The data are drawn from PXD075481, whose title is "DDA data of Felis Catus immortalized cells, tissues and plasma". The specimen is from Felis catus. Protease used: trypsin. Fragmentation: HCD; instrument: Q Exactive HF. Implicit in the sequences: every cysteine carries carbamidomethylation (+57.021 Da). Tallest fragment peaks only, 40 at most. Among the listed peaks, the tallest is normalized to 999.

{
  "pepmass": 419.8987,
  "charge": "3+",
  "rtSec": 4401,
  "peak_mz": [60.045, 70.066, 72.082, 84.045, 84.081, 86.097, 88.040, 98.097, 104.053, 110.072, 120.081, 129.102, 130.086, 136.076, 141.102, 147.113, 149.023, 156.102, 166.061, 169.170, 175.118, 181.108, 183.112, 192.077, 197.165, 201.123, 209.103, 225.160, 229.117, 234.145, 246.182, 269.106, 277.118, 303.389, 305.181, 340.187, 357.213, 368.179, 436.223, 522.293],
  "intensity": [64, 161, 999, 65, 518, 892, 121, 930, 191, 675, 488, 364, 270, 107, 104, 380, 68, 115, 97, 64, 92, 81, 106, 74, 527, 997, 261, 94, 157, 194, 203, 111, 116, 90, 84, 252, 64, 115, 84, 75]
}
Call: DIAHSIVFEVK
Match confidence: 90%
Lower-ranked matches: none found
Chemical formula: C58H92N14O17; Calculated monoisotopic mass: 1256.6765 Da; Mass error: -1.8 ppm; Backbone bonds with an ion: 4 of 10; Protein match: Ubiquitin-like modifier-activating enzyme ATG7 (CPT2, A0ABI7XJM3); Position in protein: 384-394; Species: Felis catus
Peaks accounted for:
- 147.113: y1
- 246.182: y2
- 522.293: y4
- 229.117: b2
- 129.102: y1-H2O
- 130.086: y1-NH3
- 357.213: y3-H2O
- 88.040: a1
- 201.123: a2
- 181.108: internal-AH-CO
- 209.103: internal-AH
- 277.118: internal-FE
- 60.045: imm(S)
- 72.082: imm(V)
- 84.045: imm(E-H2O)
- 84.081: imm(K-NH3)
- 86.097: imm(L/I)
- 110.072: imm(H)
- 120.081: imm(F)